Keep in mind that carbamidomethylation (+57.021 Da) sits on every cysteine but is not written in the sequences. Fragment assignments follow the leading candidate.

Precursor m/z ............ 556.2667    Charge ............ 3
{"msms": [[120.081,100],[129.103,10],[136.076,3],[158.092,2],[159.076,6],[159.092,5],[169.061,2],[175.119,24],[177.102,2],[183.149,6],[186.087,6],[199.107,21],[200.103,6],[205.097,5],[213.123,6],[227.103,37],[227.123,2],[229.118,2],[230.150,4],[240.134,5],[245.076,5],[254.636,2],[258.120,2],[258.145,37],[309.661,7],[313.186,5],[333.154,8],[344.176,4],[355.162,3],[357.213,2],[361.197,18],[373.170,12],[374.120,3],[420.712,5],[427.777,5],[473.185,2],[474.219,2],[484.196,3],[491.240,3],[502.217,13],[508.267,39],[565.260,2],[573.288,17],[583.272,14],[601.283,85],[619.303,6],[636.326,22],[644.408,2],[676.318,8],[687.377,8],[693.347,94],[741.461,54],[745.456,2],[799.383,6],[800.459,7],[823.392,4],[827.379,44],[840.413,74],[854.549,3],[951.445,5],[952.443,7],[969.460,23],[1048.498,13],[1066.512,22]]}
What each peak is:
120.081 immonium F
158.092 y1-NH3
159.092 immonium W
175.119 y1
177.102 int FG-CO
186.087 int GQ
199.107 int PE-CO
205.097 int FG
227.103 int PE
229.118 int EV
230.150 a2
240.134 b2-H2O
245.076 int ED
254.636 y3^2+
258.145 b2
333.154 int FGQ
344.176 y2-NH3
355.162 b3-H2O
361.197 y2
373.170 b3
374.120 int EDE
420.712 y6^2+
473.185 int EDEV
474.219 a4
491.240 y3-NH3
502.217 b4
508.267 y3
573.288 a5
583.272 b5-H2O
601.283 b5
619.303 y4-NH3
636.326 y4
676.318 y5-NH3
693.347 y5
799.383 a7
823.392 y6-NH3
827.379 b7
840.413 y6
951.445 y7-H2O
969.460 y7
1048.498 y8-H2O
1066.512 y8
Top hit: KEDEVPEFGQFWR (high)
Modifications: none
Precursor mass error: -0.3 ppm
Matched intensity: 84%
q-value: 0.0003
From protein: ATP synthase subunit b (NEMVEDRAFT_v1g203782, A7RXX3)
Species: Nematostella vectensis
Residues the ladder does not order: K1-E2

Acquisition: The sample was prepared from Nematostella vectensis. Cleavage enzyme: trypsin. Acquisition was done on Q Exactive. Charge deconvolution was applied to those fragments whose charge was readable.